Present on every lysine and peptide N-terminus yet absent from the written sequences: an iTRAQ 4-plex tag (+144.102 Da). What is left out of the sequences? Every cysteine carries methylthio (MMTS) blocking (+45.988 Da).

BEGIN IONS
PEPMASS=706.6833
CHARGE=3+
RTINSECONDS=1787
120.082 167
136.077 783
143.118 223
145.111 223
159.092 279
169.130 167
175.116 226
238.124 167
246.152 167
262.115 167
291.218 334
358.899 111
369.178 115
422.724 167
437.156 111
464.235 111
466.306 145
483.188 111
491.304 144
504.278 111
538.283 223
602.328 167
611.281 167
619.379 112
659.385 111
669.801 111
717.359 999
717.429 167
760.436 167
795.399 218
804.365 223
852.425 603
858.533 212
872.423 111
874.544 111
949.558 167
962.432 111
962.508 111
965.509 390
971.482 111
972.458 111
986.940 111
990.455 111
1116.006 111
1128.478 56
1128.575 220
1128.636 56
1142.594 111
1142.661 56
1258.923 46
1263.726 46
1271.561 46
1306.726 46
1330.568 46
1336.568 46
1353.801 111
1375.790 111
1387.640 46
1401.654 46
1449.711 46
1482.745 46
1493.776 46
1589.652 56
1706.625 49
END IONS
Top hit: TENLDSWYLGQETYVR - very high
PTMs: only the fixed ones | Molecular formula: C92[13C]3H140N23[15N]O31 | Mass error: +4.4 ppm | Share of listed intensity explained: 43% | Cleavages seen: 8 of 15 | Protein match: Cupredoxin (COLO4_37218, A0A1R3G2Y7) | Protein positions: 341-356 | Precursor neutral mass: 2117.028 Da | Order not fixed by the main ion series: T1-E2, N3-L4, S6-W7, Q11-V15
Peak annotations:
* 136.077 = imm(Y)
* 145.111 = intact tag
* 159.092 = imm(W)
* 175.116 = y1
* 602.328 = b4
* 717.359 = b5
* 795.399 = y6
* 852.425 = y7
* 872.423 = y14²⁺
* 965.509 = y8
* 972.458 = b7-H2O
* 990.455 = b7
* 1128.575 = y9

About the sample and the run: Material from Corchorus olitorius was analysed. The study asks how the extracellular matrix (cell wall) proteome of jute seedlings changes over time after infection with the stem rot fungus Macrophomina phaseolina. An uninfected control and samples taken at 24, 48 and 96 hours post infection were labelled with iTRAQ 4-plex, pooled, split by SCX into eight fractions and analysed by LC-MS/MS, with four biological replicates described. Proteins were subjected to digestion with trypsin. Analysis was carried out on TripleTOF 6600.